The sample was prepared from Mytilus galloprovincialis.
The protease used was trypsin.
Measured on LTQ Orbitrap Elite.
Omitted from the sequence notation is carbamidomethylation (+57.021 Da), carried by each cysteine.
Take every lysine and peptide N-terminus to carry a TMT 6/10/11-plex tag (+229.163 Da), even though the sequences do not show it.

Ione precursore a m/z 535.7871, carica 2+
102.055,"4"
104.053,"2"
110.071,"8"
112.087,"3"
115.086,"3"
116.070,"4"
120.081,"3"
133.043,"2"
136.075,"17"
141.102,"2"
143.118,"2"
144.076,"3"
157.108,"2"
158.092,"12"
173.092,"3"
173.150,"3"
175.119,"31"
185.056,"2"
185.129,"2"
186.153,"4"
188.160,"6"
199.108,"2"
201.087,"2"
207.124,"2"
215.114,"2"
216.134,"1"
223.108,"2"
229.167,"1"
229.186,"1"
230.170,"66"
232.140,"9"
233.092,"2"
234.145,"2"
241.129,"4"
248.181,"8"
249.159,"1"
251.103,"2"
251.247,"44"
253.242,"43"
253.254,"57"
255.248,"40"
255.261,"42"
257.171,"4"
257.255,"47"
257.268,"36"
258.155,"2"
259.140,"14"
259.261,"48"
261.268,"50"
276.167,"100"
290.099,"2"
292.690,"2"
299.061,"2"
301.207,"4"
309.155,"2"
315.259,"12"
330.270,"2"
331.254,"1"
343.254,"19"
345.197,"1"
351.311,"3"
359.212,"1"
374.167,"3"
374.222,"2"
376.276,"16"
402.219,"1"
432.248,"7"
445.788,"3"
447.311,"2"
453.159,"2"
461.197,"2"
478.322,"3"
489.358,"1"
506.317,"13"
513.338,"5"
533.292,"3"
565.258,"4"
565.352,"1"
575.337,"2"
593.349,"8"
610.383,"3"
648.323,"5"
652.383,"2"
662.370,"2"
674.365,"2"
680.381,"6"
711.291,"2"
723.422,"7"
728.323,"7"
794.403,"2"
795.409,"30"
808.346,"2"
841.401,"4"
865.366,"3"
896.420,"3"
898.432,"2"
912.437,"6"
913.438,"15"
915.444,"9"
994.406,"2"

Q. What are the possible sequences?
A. LYSSDTR
Estimated confidence: 0.98
Next best: none in contention

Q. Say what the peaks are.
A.
y1	175.119
y2	276.167
y5	565.258
y6	728.323
b1	343.254
b2	506.317
b3	593.349
b4	680.381
b5	795.409
y1-H2O	157.108
y1-NH3	158.092
y2-H2O	258.155
y2-NH3	259.140
y3-NH3	374.167
y4-NH3	461.197
y6-NH3	711.291
b3-H2O	575.337
b4-H2O	662.370
a1	315.259
a2	478.322
a3	565.352
a4	652.383
internal-SSD	290.099
internal-YSSD	453.159
R-NH3 immonium	112.087
Y immonium	136.075
intact tag	230.170

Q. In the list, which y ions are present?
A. y1, y2, y5 and y6.